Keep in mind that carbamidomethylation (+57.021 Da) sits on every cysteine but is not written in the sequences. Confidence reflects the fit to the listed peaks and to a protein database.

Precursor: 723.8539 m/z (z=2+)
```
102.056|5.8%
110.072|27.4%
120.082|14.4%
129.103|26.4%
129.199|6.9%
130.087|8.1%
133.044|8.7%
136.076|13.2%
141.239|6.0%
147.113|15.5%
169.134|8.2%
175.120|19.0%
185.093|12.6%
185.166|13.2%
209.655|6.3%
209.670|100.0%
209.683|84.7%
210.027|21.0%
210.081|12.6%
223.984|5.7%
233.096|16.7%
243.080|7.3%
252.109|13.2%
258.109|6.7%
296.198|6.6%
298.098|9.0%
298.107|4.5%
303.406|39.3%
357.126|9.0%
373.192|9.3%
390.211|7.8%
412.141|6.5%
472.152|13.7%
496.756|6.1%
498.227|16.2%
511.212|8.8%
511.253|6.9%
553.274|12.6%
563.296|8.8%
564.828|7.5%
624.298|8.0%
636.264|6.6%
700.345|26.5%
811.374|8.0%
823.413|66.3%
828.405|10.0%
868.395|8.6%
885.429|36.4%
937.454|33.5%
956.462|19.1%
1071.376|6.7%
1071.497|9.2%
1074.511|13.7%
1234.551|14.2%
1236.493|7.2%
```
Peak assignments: 823.413 = y7 | 937.454 = y8 | 110.072 = imm H | 175.120 = y1 | 120.082 = imm F | 1234.551 = y10 | 1074.511 = y9 | 136.076 = imm Y | 185.166 = a2 | 373.192 = b3 | 511.212 = internal-VCHN | 563.296 = y5 | 133.044 = imm C(cam) | 624.298 = b5 | 412.141 = internal-CHN
Peptide candidates:
- IVCHNPYGFSPR (99%)
Precursor error: +4.0 ppm | Backbone bonds with an ion: 6 of 11 | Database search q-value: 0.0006 | Source protein: 5'-nucleotidase domain-containing protein 1 (Nt5a, Q961B3) | Residues: 507-518 | Measured neutral mass: 1445.693 Da | Residues whose order the peaks leave open: I1-V2, P6-Y7, G8-P11
Probably mixed in: EMNDAGQFYTNR [z=2] - 390.211 = y3 | 553.274 = y4 | 700.345 = y5 | 828.405 = y6 | 885.429 = y7 | 956.462 = y8 | 1071.497 = y9

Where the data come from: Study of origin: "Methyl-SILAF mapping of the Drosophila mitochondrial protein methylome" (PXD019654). The sample under study is from Drosophila melanogaster. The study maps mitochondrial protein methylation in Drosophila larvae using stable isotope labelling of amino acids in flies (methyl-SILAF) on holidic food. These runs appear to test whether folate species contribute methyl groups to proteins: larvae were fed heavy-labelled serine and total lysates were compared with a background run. The protease used was trypsin. Note that fragmentation was by HCD.